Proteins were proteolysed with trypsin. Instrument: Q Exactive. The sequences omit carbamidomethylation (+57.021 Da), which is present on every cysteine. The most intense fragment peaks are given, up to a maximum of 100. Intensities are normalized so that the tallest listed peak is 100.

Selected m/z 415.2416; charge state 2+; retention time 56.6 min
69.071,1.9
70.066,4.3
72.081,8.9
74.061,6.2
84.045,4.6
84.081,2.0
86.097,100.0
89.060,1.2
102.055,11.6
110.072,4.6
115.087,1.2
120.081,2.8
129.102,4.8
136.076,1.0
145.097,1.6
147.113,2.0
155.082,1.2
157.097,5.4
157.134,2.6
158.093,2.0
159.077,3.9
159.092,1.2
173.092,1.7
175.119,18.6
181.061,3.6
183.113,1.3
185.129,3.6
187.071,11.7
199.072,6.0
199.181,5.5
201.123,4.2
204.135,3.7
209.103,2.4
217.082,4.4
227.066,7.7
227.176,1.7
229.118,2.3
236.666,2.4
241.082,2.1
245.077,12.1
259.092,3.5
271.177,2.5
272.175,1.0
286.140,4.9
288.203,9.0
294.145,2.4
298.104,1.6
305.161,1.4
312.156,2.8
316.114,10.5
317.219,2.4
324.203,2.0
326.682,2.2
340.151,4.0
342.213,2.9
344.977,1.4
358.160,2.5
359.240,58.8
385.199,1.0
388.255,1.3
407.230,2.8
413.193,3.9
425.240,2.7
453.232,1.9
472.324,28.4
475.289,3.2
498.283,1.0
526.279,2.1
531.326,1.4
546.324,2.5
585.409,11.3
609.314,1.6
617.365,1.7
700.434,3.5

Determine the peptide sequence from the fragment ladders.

The precursor ion at m/z 415.2416 carries charge 2+, so its neutral mass is 828.469 Da.

y series (read from the C-terminus; start 19.018, water plus a proton):
y1 175.119: +156.101 = R
y2 288.203: +113.084 = L/I
y3 359.240: +71.037 = A
y4 472.324: +113.084 = L/I
y5 585.409: +113.085 = L/I
y6 700.434: +115.025 = D
Delta mass, final y ion to intact peptide (MH+): 129.04 = E

Stepping through the b ions from the N-terminus, beginning from a proton (1.007):
b2 245.077: +244.070 = a gap (could be D + E, or M(+15.99) + P, in either order)
b3 358.160: +113.083 = L/I

The peptide in the match is EDLIALR, at 828.471 Da by calculation. Caveat: nothing in these steps tells L from I.

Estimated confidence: 99%
Peaks accounted for:
  84.045 immonium E-H2O
  86.097 immonium L/I
  102.055 a1+
  157.134 int IA-CO
  158.093 y1-NH3+
  175.119 y1+
  185.129 int IA
  199.181 int LI-CO
  201.123 int DL-CO
  217.082 a2+
  227.066 b2-H2O+
  227.176 int LI
  229.118 int DL
  236.666 y4++
  245.077 b2+
  271.177 y2-NH3+
  288.203 y2+
  340.151 b3-H2O+
  342.213 y3-NH3+
  358.160 b3+
  359.240 y3+
  453.232 b4-H2O+
  472.324 y4+
  585.409 y5+
  700.434 y6+
Likely also present: HAGFLTAASALGK, 3+, precursor 415.23. Ions: y1+ 147.113, y2+ 204.135, b2+ 209.103, y3+ 317.219, y4+ 388.255, b4+ 413.193, y5+ 475.289, b5+ 526.279, y6+ 546.324, y7+ 617.365